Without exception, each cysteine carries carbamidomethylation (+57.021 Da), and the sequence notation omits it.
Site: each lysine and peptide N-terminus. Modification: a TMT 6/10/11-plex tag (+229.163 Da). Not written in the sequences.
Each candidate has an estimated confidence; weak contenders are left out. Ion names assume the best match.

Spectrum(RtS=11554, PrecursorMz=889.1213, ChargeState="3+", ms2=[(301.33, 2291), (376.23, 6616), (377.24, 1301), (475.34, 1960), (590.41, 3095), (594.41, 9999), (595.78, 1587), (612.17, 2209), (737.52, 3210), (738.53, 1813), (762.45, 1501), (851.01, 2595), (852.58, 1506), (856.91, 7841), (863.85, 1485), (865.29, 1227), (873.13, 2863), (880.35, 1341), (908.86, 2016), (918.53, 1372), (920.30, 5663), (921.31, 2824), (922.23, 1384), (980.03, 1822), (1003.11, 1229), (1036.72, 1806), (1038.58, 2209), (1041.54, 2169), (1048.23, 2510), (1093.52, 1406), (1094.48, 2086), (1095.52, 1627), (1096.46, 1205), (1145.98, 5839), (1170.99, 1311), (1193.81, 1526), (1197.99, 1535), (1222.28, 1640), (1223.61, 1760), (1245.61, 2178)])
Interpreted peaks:
y1	376.23
y2	475.34
y3	590.41
y4	737.52
y7	1094.48
y8	1193.81
y12^2+	762.45
y18^2+	1036.72
b1	301.33
b4	594.41
b8	918.53
b17^2+	908.86
b19^2+	1038.58
b21^2+	1145.98
b13-H3PO4	1245.61
prec-H3PO4^3+	856.91
y1 M+1	377.24
y4 M+1	738.53
y7 M+1	1095.52
Possible peptides:
#1 APPVPGAVS[Phospho]GGSGEVDELFDVK, probability 60%
#2 APPVPGAVSGGS[Phospho]GEVDELFDVK, probability 35%
Localization is not certain.

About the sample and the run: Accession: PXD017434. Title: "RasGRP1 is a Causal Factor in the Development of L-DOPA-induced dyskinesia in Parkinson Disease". Origin (species): Mus musculus. Sample conditions: material: striatum; treatment: L-DOPA; extract: phosphopeptide enrichment (Fe-NTA). Proteins were subjected to digestion with trypsin. Measured on Orbitrap Fusion (CID). The fragment scans are low resolution (about ±0.5 m/z).